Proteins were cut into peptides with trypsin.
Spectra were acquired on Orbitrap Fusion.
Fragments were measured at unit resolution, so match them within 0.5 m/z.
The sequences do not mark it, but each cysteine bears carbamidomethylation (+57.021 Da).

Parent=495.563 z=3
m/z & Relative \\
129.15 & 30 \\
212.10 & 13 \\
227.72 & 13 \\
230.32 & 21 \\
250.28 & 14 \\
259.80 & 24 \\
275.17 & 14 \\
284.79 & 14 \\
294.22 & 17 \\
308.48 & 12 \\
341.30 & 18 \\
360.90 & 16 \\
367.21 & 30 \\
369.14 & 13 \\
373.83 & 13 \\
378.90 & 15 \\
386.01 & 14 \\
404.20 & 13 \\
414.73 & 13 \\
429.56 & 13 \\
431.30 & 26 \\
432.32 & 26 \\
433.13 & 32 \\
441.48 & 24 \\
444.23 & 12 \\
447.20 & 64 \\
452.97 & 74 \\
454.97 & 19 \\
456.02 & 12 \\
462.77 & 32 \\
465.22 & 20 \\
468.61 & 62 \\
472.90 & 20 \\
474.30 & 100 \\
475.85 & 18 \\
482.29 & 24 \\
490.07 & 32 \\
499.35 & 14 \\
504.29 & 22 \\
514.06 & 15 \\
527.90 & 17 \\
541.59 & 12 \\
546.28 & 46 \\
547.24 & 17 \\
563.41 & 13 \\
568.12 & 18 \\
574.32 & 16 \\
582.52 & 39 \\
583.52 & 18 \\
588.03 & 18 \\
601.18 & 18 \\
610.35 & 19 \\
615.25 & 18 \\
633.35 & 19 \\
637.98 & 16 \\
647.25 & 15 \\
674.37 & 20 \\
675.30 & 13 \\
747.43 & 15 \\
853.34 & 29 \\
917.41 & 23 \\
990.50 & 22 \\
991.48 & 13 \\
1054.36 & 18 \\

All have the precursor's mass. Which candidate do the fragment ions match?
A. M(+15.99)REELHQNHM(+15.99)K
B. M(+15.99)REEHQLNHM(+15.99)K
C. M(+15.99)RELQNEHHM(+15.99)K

Option C, M(+15.99)RELQNEHHM(+15.99)K. b and y ions matched in the spectrum: 6 for A, 5 for B and 10 for C.

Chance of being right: 95%
Labelled peaks: 546.28: b4, 433.13: b3, 129.15: y1-H2O, 431.30: y3, 917.41: b7, 674.37: b5, 527.90: b8(2+), 294.22: y2, 547.24: b4 13C, 284.79: y4(2+)